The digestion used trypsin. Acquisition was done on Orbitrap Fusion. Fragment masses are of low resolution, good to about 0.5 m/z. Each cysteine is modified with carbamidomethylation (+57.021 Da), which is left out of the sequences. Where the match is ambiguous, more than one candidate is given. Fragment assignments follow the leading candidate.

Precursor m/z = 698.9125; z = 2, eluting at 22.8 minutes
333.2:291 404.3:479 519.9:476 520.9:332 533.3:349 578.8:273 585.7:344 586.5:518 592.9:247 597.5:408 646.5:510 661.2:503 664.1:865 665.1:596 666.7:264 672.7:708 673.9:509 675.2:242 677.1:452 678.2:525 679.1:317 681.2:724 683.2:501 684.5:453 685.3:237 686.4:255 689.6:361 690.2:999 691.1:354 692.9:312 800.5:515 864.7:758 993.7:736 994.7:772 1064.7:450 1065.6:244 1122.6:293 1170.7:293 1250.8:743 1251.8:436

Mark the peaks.
333.2 y3
404.3 y4
533.3 y5
800.5 y8
1170.7 y11
597.5 b5
864.7 b8
993.7 b9
1064.7 b10
1250.8 b12
686.4 y7-NH3
690.2 p-H2O^2+
1065.6 b10 isotope
1251.8 b12 isotope

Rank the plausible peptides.
LILTRPAVEAGEK (near certain)

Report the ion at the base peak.
Ion: p-H2O^2+. m/z: 690.2. Corresponds to the whole peptide after loss of water.

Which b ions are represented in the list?
b5, b8, b9, b10 and b12.

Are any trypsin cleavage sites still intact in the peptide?
No missed cleavages.

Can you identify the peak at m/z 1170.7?
m/z 1170.7, ion y11, the last 11 residues (LTRPAVEAGEK), charge 1+.